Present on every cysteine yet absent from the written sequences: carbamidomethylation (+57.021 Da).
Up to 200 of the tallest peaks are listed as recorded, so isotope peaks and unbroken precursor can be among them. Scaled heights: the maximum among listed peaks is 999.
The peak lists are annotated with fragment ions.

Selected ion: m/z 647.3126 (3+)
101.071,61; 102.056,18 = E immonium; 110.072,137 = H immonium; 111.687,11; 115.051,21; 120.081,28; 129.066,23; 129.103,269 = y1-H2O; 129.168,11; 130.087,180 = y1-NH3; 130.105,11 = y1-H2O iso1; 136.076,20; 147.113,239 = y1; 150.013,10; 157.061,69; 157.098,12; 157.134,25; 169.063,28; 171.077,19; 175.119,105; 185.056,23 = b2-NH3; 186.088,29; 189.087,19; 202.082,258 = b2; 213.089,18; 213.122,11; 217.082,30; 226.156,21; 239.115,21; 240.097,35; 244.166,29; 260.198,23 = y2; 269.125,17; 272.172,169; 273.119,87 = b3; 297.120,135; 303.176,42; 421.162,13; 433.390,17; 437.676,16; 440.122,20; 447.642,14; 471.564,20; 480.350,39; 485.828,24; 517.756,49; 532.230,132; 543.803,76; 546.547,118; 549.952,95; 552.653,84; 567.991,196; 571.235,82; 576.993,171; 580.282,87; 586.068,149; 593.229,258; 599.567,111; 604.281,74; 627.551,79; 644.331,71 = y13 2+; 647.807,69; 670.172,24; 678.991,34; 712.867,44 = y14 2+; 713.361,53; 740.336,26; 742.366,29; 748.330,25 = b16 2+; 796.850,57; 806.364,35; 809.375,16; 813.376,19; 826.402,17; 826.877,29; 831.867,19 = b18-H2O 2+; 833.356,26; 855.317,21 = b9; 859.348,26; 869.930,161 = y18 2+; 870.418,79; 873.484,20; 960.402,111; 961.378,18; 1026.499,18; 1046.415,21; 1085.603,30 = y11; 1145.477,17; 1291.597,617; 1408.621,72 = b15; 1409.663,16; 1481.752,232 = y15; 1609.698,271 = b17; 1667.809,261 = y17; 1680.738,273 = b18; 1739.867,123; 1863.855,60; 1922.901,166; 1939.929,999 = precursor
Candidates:
1) SNAGEGHSN[Deamidated]GRPGSVSNAIK, 90%
Modified residues: deamidation on N9
Molecular formula: C77H126N28O31
Calculated mass: 1938.9144 Da
Error: +0.8 ppm
Bonds covered: 11 of 19
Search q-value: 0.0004
Protein: PH domain-containing protein (Tb11.01.4480, Q382R7)
Protein positions: 253-272
Taxon: Trypanosoma brucei
Neutral mass: 1938.916 Da
Stretches of unproven order: S1-N2, G4-E5, S8-N9, G10-V15

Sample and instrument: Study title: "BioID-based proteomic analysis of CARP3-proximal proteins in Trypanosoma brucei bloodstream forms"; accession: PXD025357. The sample was prepared from Trypanosoma brucei. Peptides were generated by digestion with trypsin. For these measurements the instrument was Q Exactive. These are deconvoluted peaks, so an ion of higher charge, the precursor included, can appear at its 1+ m/z.